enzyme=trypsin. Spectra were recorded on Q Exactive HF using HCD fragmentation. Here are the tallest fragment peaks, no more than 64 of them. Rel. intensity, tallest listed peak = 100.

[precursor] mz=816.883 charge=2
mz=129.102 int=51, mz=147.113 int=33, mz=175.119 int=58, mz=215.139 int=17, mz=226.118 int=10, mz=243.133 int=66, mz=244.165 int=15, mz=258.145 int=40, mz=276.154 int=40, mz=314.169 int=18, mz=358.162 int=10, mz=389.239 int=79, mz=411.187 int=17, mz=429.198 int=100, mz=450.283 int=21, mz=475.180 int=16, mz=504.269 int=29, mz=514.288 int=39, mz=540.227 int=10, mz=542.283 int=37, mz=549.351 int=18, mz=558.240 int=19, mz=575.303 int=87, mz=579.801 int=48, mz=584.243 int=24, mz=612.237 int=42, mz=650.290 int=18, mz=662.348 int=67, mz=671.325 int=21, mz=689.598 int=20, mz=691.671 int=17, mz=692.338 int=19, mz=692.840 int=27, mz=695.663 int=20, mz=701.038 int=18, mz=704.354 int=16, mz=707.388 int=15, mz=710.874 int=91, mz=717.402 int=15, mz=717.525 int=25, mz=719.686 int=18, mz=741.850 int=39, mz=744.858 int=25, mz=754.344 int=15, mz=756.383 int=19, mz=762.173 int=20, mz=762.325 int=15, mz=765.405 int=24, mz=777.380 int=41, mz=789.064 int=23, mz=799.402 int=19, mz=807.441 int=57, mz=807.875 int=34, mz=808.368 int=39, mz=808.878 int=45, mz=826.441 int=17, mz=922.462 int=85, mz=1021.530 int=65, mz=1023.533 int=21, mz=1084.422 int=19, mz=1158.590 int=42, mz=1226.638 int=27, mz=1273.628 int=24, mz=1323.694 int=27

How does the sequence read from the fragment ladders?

Converting the precursor at m/z 816.883 (2+) to neutral mass gives 1631.751 Da.

y series, read from the C-terminus, beginning at water plus a proton (19.018):
y1 175.119: +156.101 = R
y3 450.283: +275.164 = a mass that would fit F + K
y4 549.351: +99.068 = V
y6 807.441: +258.090 = perhaps E + E
y7 922.462: +115.021 = D
y8 1021.530: +99.068 = V
y9 1158.590: +137.060 = H
y10 1273.628: +115.038 = D
From the end of the y ladder to the whole peptide (MH+): 359.13 = an unassigned stretch

b ladder, read from the N-terminal end, beginning with a proton (1.007):
b ion 475.180: +474.173 = an unassigned stretch
b ion 612.237: +137.057 = H
b ion 1084.422: +472.185 = an unassigned stretch

These steps get as far as [359.13 Da]DHVD[258.090 Da]V[275.164 Da]R, leaving the gaps open.

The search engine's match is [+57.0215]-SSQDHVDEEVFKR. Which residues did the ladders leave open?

- [+57.0215]-SSQ: calculated 359.144, observed 359.13
- EE: calculated 258.085, observed 258.090
- FK: calculated 275.163, observed 275.164
Peptide mass: 1631.754 Da (calculated).

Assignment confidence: high
Assignments:
922.462	y7
1021.530	y8
175.119	y1
807.441	y6
579.801	y9++
612.237	b5
1158.590	y9
808.368	parent-NH3++
807.875	parent-H2O++
692.840	y11-H2O++ iso1
744.858	y12++
584.243	a5
1273.628	y10
450.283	y3
692.338	y11-H2O++
1084.422	b9
549.351	y4
475.180	b4
358.162	internal EEV